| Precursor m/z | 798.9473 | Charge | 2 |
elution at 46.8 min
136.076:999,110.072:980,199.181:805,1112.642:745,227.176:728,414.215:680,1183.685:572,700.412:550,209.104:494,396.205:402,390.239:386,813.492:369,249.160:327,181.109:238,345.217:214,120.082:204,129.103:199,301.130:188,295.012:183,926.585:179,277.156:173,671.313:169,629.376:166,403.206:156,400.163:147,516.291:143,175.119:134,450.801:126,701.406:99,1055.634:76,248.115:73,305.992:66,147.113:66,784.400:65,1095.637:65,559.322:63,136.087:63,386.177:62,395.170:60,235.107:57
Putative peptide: LYHAGELLALLNNR (0.99)
Modifications: none
Chemical formula: C72H117N21O20
Calculated mass: 1595.8784 Da
Precursor mass error: +1.0 ppm
Bond coverage: 11 of 13
Protein: Acid-sensing ion channel 1 (ASIC1, P78348)
Neutral mass: 1595.880 Da
Order not shown by the fragments: L1-Y2
Annotation: [(136.076, "imm(Y)"), (110.072, "imm(H)"), (199.181, "LL-CO internal"), (1112.642, "y10"), (227.176, "LL internal"), (414.215, "b3"), (1183.685, "y11"), (700.412, "y6"), (209.104, "HA internal"), (396.205, "b3-H2O"), (813.492, "y7"), (249.160, "a2"), (181.109, "HA-CO internal"), (301.130, "YH internal"), (926.585, "y8"), (277.156, "b2"), (671.313, "b6"), (629.376, "y5"), (403.206, "y3"), (516.291, "y4"), (175.119, "y1"), (1055.634, "y9"), (784.400, "b7"), (386.177, "y3-NH3"), (395.170, "HAGE internal")]

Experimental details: This one is from Homo sapiens. Dissociation method: HCD.